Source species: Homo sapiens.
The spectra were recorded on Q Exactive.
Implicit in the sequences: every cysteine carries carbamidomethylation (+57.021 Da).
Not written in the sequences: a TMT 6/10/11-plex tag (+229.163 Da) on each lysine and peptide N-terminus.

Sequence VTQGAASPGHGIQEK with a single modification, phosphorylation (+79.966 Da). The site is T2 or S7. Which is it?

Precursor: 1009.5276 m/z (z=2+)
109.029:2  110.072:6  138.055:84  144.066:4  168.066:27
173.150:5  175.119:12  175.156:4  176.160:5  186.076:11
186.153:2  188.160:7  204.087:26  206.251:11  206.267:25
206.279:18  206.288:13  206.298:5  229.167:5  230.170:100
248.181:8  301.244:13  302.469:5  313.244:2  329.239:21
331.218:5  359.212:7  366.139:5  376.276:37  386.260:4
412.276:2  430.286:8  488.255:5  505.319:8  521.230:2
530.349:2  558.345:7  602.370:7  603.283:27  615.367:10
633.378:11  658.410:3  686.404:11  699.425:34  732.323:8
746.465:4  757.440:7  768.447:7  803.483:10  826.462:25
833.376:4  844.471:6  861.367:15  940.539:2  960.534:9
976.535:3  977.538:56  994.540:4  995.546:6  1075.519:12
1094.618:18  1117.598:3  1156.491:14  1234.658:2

The site is S7, and the peptide is written VTQGAAS[Phospho]PGHGIQEK. Supporting ion data: b2 at 430.286, b5 at 686.404 and b6 at 757.440. Fit: S7, not T2.

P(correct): 0.99
Labelled peaks: 110.072 = H immonium | 230.170 = whole tag | 301.244 = a1 | 329.239 = b1 | 376.276 = y1 | 412.276 = b2-H2O | 430.286 = b2 | 505.319 = y2 | 530.349 = a3 | 558.345 = b3 | 615.367 = b4 | 633.378 = y3 | 658.410 = a5 | 686.404 = b5 | 746.465 = y4 | 757.440 = b6 | 803.483 = y5 | 826.462 = b7-H3PO4 | 940.539 = y6 | 960.534 = parent-H3PO4²⁺ | 1094.618 = y8 | 1117.598 = b10-H3PO4